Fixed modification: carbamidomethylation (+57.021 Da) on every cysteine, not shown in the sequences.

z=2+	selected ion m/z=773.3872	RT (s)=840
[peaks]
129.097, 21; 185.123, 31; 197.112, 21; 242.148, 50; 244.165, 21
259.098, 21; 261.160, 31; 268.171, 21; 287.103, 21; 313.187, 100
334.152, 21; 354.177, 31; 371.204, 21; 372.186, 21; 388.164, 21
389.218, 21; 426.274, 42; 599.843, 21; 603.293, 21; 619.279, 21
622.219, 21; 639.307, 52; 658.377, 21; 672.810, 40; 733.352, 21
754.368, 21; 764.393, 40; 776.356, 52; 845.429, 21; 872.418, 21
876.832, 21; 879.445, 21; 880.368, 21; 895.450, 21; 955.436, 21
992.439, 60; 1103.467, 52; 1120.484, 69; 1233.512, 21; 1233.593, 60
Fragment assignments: 261.160 = y2 +NK | 389.218 = y3 +Q | 639.307 = y5 +SY | 776.356 = y6 +H | 992.439 = y8 +SE | 1120.484 = y9 +Q | 1233.593 = y10 +L | 313.187 = b3 +ALQ | 426.274 = b4 +L | 371.204 = y3-H2O | 372.186 = y3-NH3 | 1103.467 = y9-NH3 | 672.810 = y11-NH3++ | 764.393 = p-H2O++ | 242.148 = internal LQ | 388.164 = internal HSY
Putative peptide: ALQLQSEHSYQNK (0.99)
Modifications: none
Chemical formula: C66H104N20O23
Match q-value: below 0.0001
Precursor neutral mass: 1544.760 Da

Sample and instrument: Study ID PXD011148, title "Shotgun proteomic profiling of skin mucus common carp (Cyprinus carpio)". The material is from Cyprinus carpio. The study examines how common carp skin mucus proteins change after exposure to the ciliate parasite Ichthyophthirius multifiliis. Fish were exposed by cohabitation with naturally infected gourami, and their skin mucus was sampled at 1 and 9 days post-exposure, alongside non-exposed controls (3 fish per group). The sample: material: skin mucus; treatment: Ichthyophthirius multifiliis exposure by cohabitation; time: 9 days post-exposure; group: exposed 9 days. Digestion protease: trypsin. Note that the instrument was TripleTOF 5600.